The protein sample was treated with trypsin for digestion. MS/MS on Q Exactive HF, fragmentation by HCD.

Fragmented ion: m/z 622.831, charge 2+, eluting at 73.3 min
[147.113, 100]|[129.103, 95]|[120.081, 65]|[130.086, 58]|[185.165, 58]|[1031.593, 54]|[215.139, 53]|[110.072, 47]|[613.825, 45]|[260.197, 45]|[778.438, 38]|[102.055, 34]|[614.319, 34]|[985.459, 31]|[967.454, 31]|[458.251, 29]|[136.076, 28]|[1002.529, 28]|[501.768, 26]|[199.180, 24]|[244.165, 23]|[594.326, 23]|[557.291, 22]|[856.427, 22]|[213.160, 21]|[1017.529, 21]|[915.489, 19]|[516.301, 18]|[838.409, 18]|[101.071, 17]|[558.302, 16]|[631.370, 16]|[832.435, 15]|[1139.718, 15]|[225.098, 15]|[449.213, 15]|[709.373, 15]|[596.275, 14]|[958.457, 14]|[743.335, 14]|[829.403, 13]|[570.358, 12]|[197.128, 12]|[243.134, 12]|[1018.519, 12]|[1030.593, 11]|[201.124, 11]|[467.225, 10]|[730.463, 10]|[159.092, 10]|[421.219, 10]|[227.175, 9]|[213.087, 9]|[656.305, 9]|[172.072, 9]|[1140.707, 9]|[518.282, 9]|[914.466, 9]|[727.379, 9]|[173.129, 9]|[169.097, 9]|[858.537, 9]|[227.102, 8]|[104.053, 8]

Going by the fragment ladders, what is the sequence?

Precursor at m/z 622.831 and 2+, hence neutral mass 1243.647 Da.

The y ladder begins at 19.018 (water plus a proton) and is read from the C-terminus:
y1 147.113: +128.095 = K
y2 260.197: +113.084 = L/I
y4 518.282: +258.085 = a gap consistent with E + E
y5 631.370: +113.088 = L/I
y6 778.438: +147.068 = F
y7 915.489: +137.051 = H
y8 1002.529: +87.040 = S
From: last y ion; to: whole peptide (MH+); difference: 242.13 = a gap (could be E + L/I, or K + N, in either order)

b fragments, read from the N-terminus, starting with one proton (1.007):
b2 243.134: +242.127 = a gap (could be E + L/I, or K + N, in either order)
b4 467.225: +224.091 = a gap (could be H + S, in either order)
b6 727.379: +260.154 = a gap (could be F + L/I, in either order)
b7 856.427: +129.048 = E
b8 985.459: +129.032 = E
From the last b ion up to MH+ less water: 241.19 = a gap (could be K + L/I, in either order)

Putting the steps together: [242.127]SHFLEELK. This is not a full sequence. Any L could be I.

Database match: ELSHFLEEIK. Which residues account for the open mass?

EL weighs 242.127, for the gap of 242.127.
The peptide's calculated mass is 1243.645 Da.

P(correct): 99%
Marked peaks:
| m/z | ion |
|---|---|
| 102.055 | a1 |
| 110.072 | imm(H) |
| 120.081 | imm(F) |
| 129.103 | y1-H2O |
| 130.086 | y1-NH3 |
| 147.113 | y1 |
| 173.129 | internal-LS-CO |
| 201.124 | internal-LS |
| 215.139 | a2 |
| 225.098 | internal-SH |
| 243.134 | b2 |
| 260.197 | y2 |
| 449.213 | b4-H2O |
| 458.251 | y7 2+ |
| 467.225 | b4 |
| 501.768 | y8 2+ |
| 518.282 | y4 |
| 558.302 | y9 2+ |
| 596.275 | b5-H2O |
| 613.825 | parent-H2O 2+ |
| 614.319 | parent-NH3 2+ |
| 631.370 | y5 |
| 709.373 | b6-H2O |
| 727.379 | b6 |
| 778.438 | y6 |
| 838.409 | b7-H2O |
| 856.427 | b7 |
| 915.489 | y7 |
| 967.454 | b8-H2O |
| 985.459 | b8 |
| 1002.529 | y8 |